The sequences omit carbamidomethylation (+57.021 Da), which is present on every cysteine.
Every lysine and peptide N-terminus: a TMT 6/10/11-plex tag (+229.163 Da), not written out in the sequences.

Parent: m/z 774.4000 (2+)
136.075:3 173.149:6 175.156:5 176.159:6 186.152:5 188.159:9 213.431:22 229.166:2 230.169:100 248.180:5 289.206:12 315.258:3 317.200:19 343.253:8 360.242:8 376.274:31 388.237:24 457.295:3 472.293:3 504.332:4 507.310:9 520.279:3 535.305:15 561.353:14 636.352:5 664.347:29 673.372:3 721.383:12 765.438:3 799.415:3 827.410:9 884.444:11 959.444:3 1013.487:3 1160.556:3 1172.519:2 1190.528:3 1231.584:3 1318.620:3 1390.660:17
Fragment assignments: 136.075 (Y immonium), 230.169 (tag ion), 289.206 (a1), 317.200 (b1), 360.242 (a2), 376.274 (y1), 388.237 (b2), 504.332 (y2), 507.310 (a3), 535.305 (b3), 561.353 (y3), 636.352 (a4), 664.347 (b4), 721.383 (y4), 799.415 (a5), 827.410 (b5), 884.444 (y5), 1013.487 (y6), 1160.556 (y7), 1172.519 (b8), 1231.584 (y8)
Putative IDs:
- SAFEYCGQK	99%
Chemical formula: C63[13C]8H108N14[15N]2O20S
Calculated mass: 1546.7856 Da
Error: -0.1 ppm
Explained intensity: 74%
Bond coverage: 8 of 8
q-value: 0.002
Precursor neutral mass: 1546.785 Da
Stretches of unproven order: none

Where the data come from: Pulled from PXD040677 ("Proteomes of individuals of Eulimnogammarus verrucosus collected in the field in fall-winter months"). Experimental condition: organism: Eulimnogammarus verrucosus; material: whole body; setting: lake littoral, field collected. Proteolysis: trypsin. Measured on Q Exactive HF. Processing: isotope clusters collapsed and converted to charge 1; other peaks left as measured.